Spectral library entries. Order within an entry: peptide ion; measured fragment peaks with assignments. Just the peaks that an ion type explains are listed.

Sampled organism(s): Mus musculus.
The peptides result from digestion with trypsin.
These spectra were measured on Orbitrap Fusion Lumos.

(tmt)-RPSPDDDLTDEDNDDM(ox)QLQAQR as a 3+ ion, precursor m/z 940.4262
101.071, 0.022 = Q immonium
158.092, 0.025 = y1-NH3
175.119, 0.165 = y1
217.081, 0.046 = internal TD
230.077, 0.022 = internal DN
230.170, 0.069 = tag ion
285.681, 0.026 = b3 2+
286.150, 0.039 = y2-NH3
303.177, 0.091 = y2
328.114, 0.042 = internal PDD
345.104, 0.023 = internal DND
357.188, 0.032 = y3-NH3
374.214, 0.260 = y3
386.271, 0.172 = b1
391.721, 0.377 = b5 2+
443.140, 0.058 = internal PDDD
449.235, 0.475 = b6 2+
484.262, 0.029 = y4-H2O
485.246, 0.065 = y4-NH3
497.743, 0.036 = b7-H2O 2+
502.273, 0.281 = y4
506.748, 1.000 = b7 2+
552.343, 0.030 = b3-H2O
553.329, 0.111 = b3-NH3
563.290, 0.181 = b8 2+
570.357, 0.022 = b3
598.330, 0.022 = y5-NH3
604.809, 0.085 = b9-H2O 2+
613.814, 0.084 = b9 2+
615.357, 0.210 = y5
662.322, 0.081 = b10-H2O 2+
671.327, 0.520 = b10 2+
726.388, 0.080 = y6-NH3
735.849, 0.082 = b11 2+
743.415, 0.157 = y6
765.408, 0.034 = b5-NH3
782.435, 0.098 = b5
784.357, 0.042 = b12-H2O 2+
793.362, 0.254 = b12 2+
826.452, 0.231 = y7-CH4SO
850.382, 0.040 = b13 2+
880.436, 0.029 = b6-NH3
890.451, 0.047 = y7
897.462, 0.125 = b6
907.898, 0.059 = b14 2+
908.398, 0.095 = b14 2+ 13C
919.091, 0.047 = p-CH4SO 3+
934.756, 0.039 = p-NH3 3+
956.903, 0.042 = b15-NH3 2+
965.409, 0.139 = b15 2+
995.462, 0.116 = b7-NH3
1005.476, 0.072 = y8
1012.489, 0.291 = b7
1056.506, 0.094 = y9-CH4SO
1108.549, 0.029 = b8-NH3
1120.504, 0.037 = y9
1125.572, 0.050 = b8
1170.547, 0.103 = y10-CH4SO
1285.573, 0.081 = y11-CH4SO
1341.645, 0.073 = b10
1414.616, 0.044 = y12-CH4SO
1415.618, 0.047 = y12-CH4SO 13C
1529.644, 0.035 = y13-CH4SO
1630.687, 0.023 = y14-CH4SO
Match confidence: very high, 99%

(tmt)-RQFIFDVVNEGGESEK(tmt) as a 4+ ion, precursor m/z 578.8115
102.055, 0.120 = E immonium
120.081, 0.082 = F immonium
226.082, 0.041 = internal EGG-H2O
230.170, 0.260 = tag ion
244.093, 0.055 = internal EGG
301.115, 0.034 = internal NEG
376.275, 0.483 = y1
461.279, 0.055 = b5 2+
487.307, 0.069 = y2-H2O
505.318, 0.206 = y2
518.792, 1.000 = b6 2+
568.327, 0.452 = b7 2+
574.339, 0.032 = y3-H2O
592.350, 0.404 = y3
617.861, 0.293 = b8 2+
674.882, 0.341 = b9 2+
721.391, 0.046 = y4
730.893, 0.036 = b10-NH3 2+
739.404, 0.100 = b10 2+
760.405, 0.036 = y5-H2O
767.914, 0.062 = b11 2+
778.415, 0.059 = y5
787.912, 0.052 = b12-NH3 2+
796.425, 0.094 = b12 2+
835.436, 0.060 = y6
860.946, 0.036 = b13 2+
1019.549, 0.041 = b6-NH3
1036.575, 0.128 = b6
1135.645, 0.060 = b7
Match confidence: very high, 99%

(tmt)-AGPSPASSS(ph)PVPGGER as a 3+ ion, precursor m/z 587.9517
141.102, 0.027 = internal PA-CO
155.081, 0.015 = internal GP
169.097, 0.031 = internal PA
169.133, 0.090 = internal PV-CO
175.118, 0.071 = y1
197.128, 0.030 = internal PV
230.170, 0.190 = tag ion
238.118, 0.033 = internal SPA-H2O
256.129, 0.057 = internal SPA
258.132, 0.142 = y5 2+
273.212, 0.037 = a1
301.207, 0.055 = b1
341.145, 0.031 = internal PGGE
358.228, 0.103 = b2
390.703, 0.057 = y8-H3PO4 2+
401.177, 0.018 = y4-NH3
418.204, 0.080 = y4
434.219, 0.030 = y9-H3PO4 2+
498.230, 0.081 = y5-NH3
514.318, 0.107 = a4
515.257, 1.000 = y5
524.302, 0.255 = b4-H2O
542.313, 0.663 = b4
614.325, 0.056 = y6
682.408, 0.117 = a6
710.403, 0.307 = b6
711.378, 0.232 = y7
769.441, 0.057 = a7
779.425, 0.040 = b7-H2O
780.400, 0.049 = y8-H3PO4
797.435, 0.193 = b7
866.457, 0.027 = b8-H2O
867.432, 0.043 = y9-H3PO4
884.468, 0.037 = b8
953.488, 0.152 = b9-H3PO4
Match confidence: very high, 99%

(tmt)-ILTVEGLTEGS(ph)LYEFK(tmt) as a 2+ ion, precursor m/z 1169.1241
102.055, 0.040 = E immonium
120.081, 0.092 = F immonium
136.076, 0.049 = Y immonium
213.087, 0.058 = internal TE-H2O
230.170, 1.000 = tag ion
231.098, 0.055 = internal TE
315.259, 0.289 = a1
343.254, 0.548 = b1
376.276, 0.493 = y1
428.343, 0.071 = a2
456.339, 0.362 = b2
523.345, 0.445 = y2
529.392, 0.043 = a3
539.377, 0.069 = b3-H2O
557.387, 0.476 = b3
628.462, 0.043 = a4
634.377, 0.083 = y3-H2O
638.444, 0.160 = b4-H2O
652.387, 0.232 = y3
656.456, 0.251 = b4
757.500, 0.041 = a5
785.498, 0.213 = b5
815.451, 0.167 = y4
842.519, 0.268 = b6
927.605, 0.084 = a7
928.535, 0.164 = y5
955.603, 0.157 = b7
997.550, 0.062 = y6-H3PO4
1038.641, 0.038 = b8-H2O
1054.578, 0.201 = y7-H3PO4
1056.651, 0.098 = b8
1120.136, 0.596 = p-H3PO4 2+
1183.623, 0.094 = y8-H3PO4
1185.692, 0.066 = b9
1284.670, 0.142 = y9-H3PO4
1454.774, 0.075 = y11-H3PO4
1583.822, 0.081 = y12-H3PO4
Match confidence: very high, 99%